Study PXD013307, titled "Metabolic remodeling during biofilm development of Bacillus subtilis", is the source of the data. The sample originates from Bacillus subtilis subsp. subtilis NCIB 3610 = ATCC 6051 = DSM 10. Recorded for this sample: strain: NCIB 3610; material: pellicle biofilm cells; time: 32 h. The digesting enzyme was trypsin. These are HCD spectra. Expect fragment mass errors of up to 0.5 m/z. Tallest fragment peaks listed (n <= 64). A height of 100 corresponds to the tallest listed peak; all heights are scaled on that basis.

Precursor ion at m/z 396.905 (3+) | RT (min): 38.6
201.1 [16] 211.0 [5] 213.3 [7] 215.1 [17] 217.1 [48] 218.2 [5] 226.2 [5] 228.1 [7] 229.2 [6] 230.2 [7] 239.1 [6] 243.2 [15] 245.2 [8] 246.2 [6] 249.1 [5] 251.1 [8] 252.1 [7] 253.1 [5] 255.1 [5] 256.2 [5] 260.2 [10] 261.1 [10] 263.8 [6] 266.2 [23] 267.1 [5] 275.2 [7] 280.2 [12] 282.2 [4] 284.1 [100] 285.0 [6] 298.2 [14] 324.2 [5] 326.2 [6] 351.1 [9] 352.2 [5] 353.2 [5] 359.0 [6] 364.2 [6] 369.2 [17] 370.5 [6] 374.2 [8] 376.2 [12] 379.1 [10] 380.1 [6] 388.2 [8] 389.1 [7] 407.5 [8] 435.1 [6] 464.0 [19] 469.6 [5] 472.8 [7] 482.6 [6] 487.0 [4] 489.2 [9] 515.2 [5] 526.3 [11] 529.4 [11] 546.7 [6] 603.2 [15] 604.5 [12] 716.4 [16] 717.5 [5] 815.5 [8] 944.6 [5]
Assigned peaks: a2 at 217.1; y4^2 or b2 at 245.2; y2 at 275.2; b6^2 at 351.1; b3 at 374.2; y3 at 376.2; y8-H2O^2 at 464.0; y8^2 at 472.8; y4 at 489.2; y9^2 at 529.4; y5 at 603.2; y6 at 716.4; y6 13C at 717.5; y7 at 815.5; y8 at 944.6
Sequence: MIEVLNLTKK
How sure: 0.99
Modifications: none; Formula: C53H97N13O15S; Monoisotopic mass: 1187.6948 Da; Backbone bonds with an ion: 8 of 9; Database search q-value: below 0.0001; Organism: Bacillus subtilis; Neutral mass: 1187.693 Da